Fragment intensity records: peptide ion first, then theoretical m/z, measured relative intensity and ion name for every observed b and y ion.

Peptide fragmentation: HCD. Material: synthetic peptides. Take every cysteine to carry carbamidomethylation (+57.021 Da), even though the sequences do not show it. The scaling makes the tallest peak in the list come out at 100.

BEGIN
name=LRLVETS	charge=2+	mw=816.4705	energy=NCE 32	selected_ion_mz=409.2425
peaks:
106.05,47 [y1]; 207.10,24 [y2]; 270.19,23 [b2]; 383.28,19 [b3]; 482.34,47 [b4]; 611.39,100 [b5]; 712.44,12 [b6]
END

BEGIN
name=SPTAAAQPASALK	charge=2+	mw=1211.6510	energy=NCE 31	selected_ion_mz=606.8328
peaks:
147.11,13 [y1]; 185.09,30 [b2]; 260.20,9 [y2]; 286.14,19 [b3]; 331.23,6 [y3]; 357.18,24 [b4]; 418.27,10 [y4]; 428.21,23 [b5]; 489.30,2 [y5]; 499.25,11 [b6]
563.32,25 [y12(2+)]; 586.36,100 [y6]; 627.31,11 [b7]; 714.41,20 [y7]; 785.45,76 [y8]; 856.49,84 [y9]; 927.53,61 [y10]; 953.47,6 [b11]; 1028.57,46 [y11]; 1066.55,2 [b12]
END

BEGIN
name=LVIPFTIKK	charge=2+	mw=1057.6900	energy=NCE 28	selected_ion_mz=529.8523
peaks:
147.11,2 [y1]; 213.16,61 [b2]; 275.21,2 [y2]; 326.24,8 [b3]; 367.23,13 [y6(2+)]; 423.78,24 [y7(2+)]; 473.31,2 [y8(2+)]; 489.34,2 [y4]; 636.41,3 [y5]; 733.46,100 [y6]
846.54,38 [y7]; 945.61,4 [y8]
END

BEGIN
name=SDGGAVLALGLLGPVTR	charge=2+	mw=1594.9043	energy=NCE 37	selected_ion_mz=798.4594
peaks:
175.12,18 [y1]; 203.07,5 [b2]; 260.09,4 [b3]; 276.17,7 [y2]; 317.11,11 [b4]; 388.15,40 [b5]; 472.29,24 [y4]; 487.21,17 [b6]; 529.31,64 [y5]; 600.30,6 [b7]
642.39,32 [y6]; 671.34,5 [b8]; 755.48,18 [y7]; 812.50,100 [y8]; 841.44,2 [b10]; 925.58,60 [y9]; 996.62,80 [y10]; 1109.70,80 [y11]; 1208.77,22 [y12]; 1279.81,3 [y13]
1393.85,1 [y15]
END

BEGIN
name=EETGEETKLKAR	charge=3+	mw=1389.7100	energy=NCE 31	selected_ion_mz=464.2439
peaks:
175.12,10 [y1]; 244.17,1 [y4(2+)]; 246.16,6 [y2]; 259.09,8 [b2]; 308.22,4 [y5(2+)]; 358.74,15 [y6(2+)]; 374.25,13 [y3]; 417.16,3 [b4]; 423.26,20 [y7(2+)]; 487.34,17 [y4]
487.79,20 [y8(2+)]; 516.30,98 [y9(2+)]; 566.82,100 [y10(2+)]; 608.81,2 [b11(2+)]; 615.43,6 [y5]; 631.34,5 [y11(2+)]; 716.48,7 [y6]; 845.52,3 [y7]
END

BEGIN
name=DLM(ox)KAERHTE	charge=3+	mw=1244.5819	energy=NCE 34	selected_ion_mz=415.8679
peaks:
148.06,100 [y1]; 229.12,25 [b2]; 249.11,33 [y2]; 371.68,11 [y6(2+)]; 386.17,5 [y3]; 435.73,49 [y7(2+)]; 499.25,14 [b8(2+)]; 509.24,68 [y8(2+)]; 542.27,16 [y4]; 549.77,12 [b9(2+)]
565.78,17 [y9(2+)]; 671.31,20 [y5]; 742.35,51 [y6]; 870.44,9 [y7]
END

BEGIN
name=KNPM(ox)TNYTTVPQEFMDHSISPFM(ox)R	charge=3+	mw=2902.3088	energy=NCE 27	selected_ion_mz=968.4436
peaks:
243.15,18 [b2]; 495.74,18 [y8(2+)]; 566.28,18 [y4]; 653.31,18 [y5]; 692.31,9 [y11(2+)]; 766.39,18 [y6]; 853.42,27 [y7]; 869.39,100 [y14(2+)]; 918.92,9 [y15(2+)]; 969.45,9 [y16(2+)]
990.48,9 [y8]; 1019.97,27 [y17(2+)]; 1025.95,9 [b17(2+)]; 1067.48,18 [b9]; 1069.47,18 [b18(2+)]; 1101.50,9 [y18(2+)]; 1105.51,9 [y9]; 1166.55,45 [b10]; 1209.05,18 [y20(2+)]; 1331.09,55 [y22(2+)]
1737.77,18 [y14]
END

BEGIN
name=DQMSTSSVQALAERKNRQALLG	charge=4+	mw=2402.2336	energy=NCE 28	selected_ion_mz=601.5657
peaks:
189.12,12 [y2]; 244.09,100 [b2]; 375.13,10 [b3]; 480.62,2 [y13(3+)]; 523.31,10 [y14(3+)]; 528.33,2 [y9(2+)]; 556.33,5 [y15(3+)]; 582.95,5 [b16(3+)]; 585.34,7 [y16(3+)]; 614.35,22 [y17(3+)]
628.37,24 [y11(2+)]; 648.03,24 [y18(3+)]; 677.04,49 [y19(3+)]; 684.91,34 [y12(2+)]; 720.43,88 [y13(2+)]; 720.72,66 [y20(3+)]; 737.28,5 [b7]; 784.46,90 [y14(2+)]; 833.99,15 [y15(2+)]; 877.51,24 [y16(2+)]
921.02,41 [y17(2+)]; 971.55,22 [y18(2+)]; 1015.06,20 [y19(2+)]
END

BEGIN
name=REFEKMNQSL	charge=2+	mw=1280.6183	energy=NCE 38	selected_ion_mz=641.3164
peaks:
132.10,14 [y1]; 219.13,12 [y2]; 286.15,8 [b2]; 345.68,3 [b5(2+)]; 411.20,7 [b6(2+)]; 433.22,16 [b3]; 468.22,15 [b7(2+)]; 532.25,5 [b8(2+)]; 562.26,100 [b4]; 563.27,17 [y9(2+)]
575.77,4 [b9(2+)]; 690.36,50 [b5]; 720.37,2 [y6]; 821.40,21 [b6]; 935.44,24 [b7]; 1063.50,2 [b8]
END

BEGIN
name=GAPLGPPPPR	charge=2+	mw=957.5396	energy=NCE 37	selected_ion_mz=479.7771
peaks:
129.07,1 [b2]; 175.12,5 [y1]; 226.12,11 [b3]; 272.17,2 [y2]; 282.17,17 [y5(2+)]; 369.22,14 [y3]; 396.22,3 [b5]; 415.75,3 [y8(2+)]; 466.28,31 [y4]; 563.33,51 [y5]
620.35,100 [y6]; 733.44,25 [y7]; 830.49,6 [y8]
END

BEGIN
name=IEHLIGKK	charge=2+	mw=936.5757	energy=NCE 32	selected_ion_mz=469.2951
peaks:
147.11,42 [y1]; 243.13,21 [b2]; 275.21,7 [y2]; 332.23,30 [y3]; 348.23,100 [y6(2+)]; 380.19,79 [b3]; 412.75,23 [y7(2+)]; 445.31,54 [y4]; 493.28,44 [b4]; 558.40,49 [y5]
606.36,15 [b5]; 663.38,7 [b6]; 695.46,74 [y6]; 791.48,4 [b7]; 824.50,40 [y7]
END

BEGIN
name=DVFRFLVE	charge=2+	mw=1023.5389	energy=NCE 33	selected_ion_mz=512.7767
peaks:
148.06,78 [y1]; 215.10,14 [b2]; 247.13,27 [y2]; 518.27,29 [b4]; 663.38,22 [y5]; 665.34,48 [b5]; 778.42,100 [b6]; 810.45,82 [y6]; 877.49,37 [b7]
END